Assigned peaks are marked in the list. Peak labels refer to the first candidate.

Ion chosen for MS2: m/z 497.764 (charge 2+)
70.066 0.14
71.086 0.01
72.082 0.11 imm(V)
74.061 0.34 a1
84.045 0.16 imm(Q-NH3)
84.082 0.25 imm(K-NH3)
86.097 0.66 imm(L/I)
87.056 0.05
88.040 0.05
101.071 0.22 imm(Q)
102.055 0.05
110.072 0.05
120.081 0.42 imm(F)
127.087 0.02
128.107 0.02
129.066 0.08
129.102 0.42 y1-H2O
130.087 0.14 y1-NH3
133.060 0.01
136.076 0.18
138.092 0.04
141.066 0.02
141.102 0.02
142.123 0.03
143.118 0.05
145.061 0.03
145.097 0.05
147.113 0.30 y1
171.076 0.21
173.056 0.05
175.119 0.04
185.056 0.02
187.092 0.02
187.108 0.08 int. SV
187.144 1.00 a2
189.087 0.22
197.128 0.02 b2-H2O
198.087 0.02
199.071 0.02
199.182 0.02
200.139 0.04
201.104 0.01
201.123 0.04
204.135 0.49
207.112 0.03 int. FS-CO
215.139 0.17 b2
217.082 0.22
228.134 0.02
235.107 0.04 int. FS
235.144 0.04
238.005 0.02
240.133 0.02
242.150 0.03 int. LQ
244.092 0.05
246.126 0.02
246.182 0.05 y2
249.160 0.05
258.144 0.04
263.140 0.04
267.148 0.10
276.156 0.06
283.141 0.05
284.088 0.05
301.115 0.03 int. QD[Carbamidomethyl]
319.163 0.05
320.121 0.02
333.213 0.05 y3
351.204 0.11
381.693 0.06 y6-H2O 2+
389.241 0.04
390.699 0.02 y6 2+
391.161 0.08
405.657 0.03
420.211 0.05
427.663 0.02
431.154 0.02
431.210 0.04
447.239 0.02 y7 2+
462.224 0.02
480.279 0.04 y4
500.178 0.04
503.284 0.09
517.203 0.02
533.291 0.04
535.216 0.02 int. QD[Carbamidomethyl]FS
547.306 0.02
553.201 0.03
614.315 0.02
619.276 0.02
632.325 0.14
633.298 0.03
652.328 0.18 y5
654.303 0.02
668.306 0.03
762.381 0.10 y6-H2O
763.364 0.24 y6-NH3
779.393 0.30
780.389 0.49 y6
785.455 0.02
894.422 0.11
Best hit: TLQD[Carbamidomethyl]FSVK, probable
Modified residues: carbamidomethylation on D4
Molecular formula: C44H71N11O15
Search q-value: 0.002
Source protein: Predicted pyrophosphatase or phosphodiesterase, AlkP superfamily (SAMN05444388_102662, A0A1M5JRF8)
Residues: 372-379
Measured neutral mass: 993.513 Da
Order not fixed by the main ion series: none

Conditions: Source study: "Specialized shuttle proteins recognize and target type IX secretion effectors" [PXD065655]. Material from Flavobacterium johnsoniae was analysed. Recorded for this sample: strain: CJ1827 (streptomycin-resistant derivative of ATCC 17061); material: cell lysate; medium: Casitone Yeast Extract (CYE); extract: anti-GFP co-immunoprecipitation after DSSO cross-linking. Cleaved with trypsin. Spectra were acquired on Q Exactive Plus. Multiply charged fragments may be listed at their singly charged m/z, since the data were charge-deconvoluted.